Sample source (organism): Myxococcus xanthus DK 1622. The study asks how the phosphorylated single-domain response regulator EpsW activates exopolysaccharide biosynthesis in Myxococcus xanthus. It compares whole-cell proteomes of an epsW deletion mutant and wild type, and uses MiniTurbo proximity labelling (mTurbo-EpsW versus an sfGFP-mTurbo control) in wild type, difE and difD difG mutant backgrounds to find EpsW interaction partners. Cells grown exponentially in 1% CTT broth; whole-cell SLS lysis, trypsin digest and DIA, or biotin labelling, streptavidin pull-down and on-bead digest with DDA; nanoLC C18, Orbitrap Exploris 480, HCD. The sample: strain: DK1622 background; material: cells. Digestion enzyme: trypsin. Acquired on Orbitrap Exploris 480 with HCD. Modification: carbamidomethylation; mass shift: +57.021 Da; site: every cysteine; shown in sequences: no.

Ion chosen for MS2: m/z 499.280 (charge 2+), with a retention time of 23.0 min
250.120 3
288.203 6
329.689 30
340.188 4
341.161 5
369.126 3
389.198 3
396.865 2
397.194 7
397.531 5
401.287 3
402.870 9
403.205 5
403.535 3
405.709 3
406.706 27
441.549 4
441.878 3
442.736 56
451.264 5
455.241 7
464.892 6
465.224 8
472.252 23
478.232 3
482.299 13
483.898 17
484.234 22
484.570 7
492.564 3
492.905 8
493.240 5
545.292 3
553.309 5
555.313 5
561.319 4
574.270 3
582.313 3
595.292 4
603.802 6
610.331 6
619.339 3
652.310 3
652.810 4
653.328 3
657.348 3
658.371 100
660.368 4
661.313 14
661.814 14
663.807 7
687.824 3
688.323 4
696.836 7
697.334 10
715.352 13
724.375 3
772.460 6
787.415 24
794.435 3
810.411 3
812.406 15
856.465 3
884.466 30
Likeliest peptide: IPEPCLIR
Certainty: 99%
Modified residues: only the fixed ones
Formula: C44H76N12O12S
Share of listed intensity explained: 41%
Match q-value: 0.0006
From protein: Adventurous gliding motility protein CglB (cglB, Q1D7V5)
Organism: Myxococcus xanthus
Precursor neutral mass: 996.545 Da
Peaks accounted for:
288.203 y2
329.689 y5++
340.188 b3
401.287 y3
442.736 y7++
561.319 y4
658.371 y5
787.415 y6
884.466 y7